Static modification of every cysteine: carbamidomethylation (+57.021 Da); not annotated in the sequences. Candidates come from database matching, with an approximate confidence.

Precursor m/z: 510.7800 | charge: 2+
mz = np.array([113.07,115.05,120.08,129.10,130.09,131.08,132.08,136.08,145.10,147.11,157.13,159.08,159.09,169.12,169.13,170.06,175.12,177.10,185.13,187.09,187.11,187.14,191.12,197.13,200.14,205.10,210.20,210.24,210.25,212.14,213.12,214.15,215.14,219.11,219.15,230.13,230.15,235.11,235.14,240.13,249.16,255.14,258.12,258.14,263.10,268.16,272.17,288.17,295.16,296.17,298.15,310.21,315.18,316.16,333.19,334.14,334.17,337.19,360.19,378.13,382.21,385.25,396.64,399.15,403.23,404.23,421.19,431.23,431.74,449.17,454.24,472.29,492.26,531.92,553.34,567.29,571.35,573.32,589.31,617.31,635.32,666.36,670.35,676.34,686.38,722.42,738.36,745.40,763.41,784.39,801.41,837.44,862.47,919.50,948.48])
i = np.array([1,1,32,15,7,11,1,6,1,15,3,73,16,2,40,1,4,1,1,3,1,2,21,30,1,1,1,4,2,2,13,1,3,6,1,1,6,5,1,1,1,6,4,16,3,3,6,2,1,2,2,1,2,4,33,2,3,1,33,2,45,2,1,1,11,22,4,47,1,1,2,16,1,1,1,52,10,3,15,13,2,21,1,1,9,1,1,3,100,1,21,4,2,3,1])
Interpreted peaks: 147.11 = y(1) +K, 333.19 = y(2) +W, 404.23 = y(3) +A, 567.29 = y(4) +Y, 666.36 = y(5) +V, 763.41 = y(6) +P, 382.21 = y(6) 2+, 862.47 = y(7) +V, 431.74 = y(7) 2+, 919.50 = y(8) +G, 159.08 = b(2) +TG, 258.14 = b(3) +V, 129.10 = y(1)-H2O, 130.09 = y(1)-NH3, 315.18 = y(2)-H2O, 316.16 = y(2)-NH3, 240.13 = b(3)-H2O, 337.19 = b(4)-H2O, 670.35 = b(7)-H2O, 131.08 = a(2), 230.15 = a(3), 169.13 = internal-VP-CO, 197.13 = internal-VP, 230.13 = internal-AW-CO, 235.11 = internal-YA, 258.12 = internal-AW, 334.17 = internal-VYA, 360.19 = internal-PVY, 421.19 = internal-YAW, 431.23 = internal-PVYA, 617.31 = internal-PVYAW, 136.08 = Imm-Y, 159.09 = Imm-W
Possible sequences:
1. TGVPVYAWK (prob. 0.99)
Modified residues: none; Explained intensity: 71%; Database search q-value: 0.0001; Protein match: Adenosylhomocysteinase (LOC116299112, A0A6P8I4X0); Location: 97-105; Stretches of unproven order: none
Further peaks fit a co-eluting peptide: AFDDVSLPR, 2+, precursor 510.26. Ions: 175.12 = y(1), 219.11 = b(2), 272.17 = y(2), 334.14 = b(3), 385.25 = y(3), 449.17 = b(4), 472.29 = y(4), 571.35 = y(5), 686.38 = y(6), 801.41 = y(7), 948.48 = y(8)

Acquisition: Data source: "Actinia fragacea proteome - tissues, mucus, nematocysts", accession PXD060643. This sample is of Actinia fragacea origin. The digesting enzyme was trypsin. Spectra were acquired on Q Exactive HF.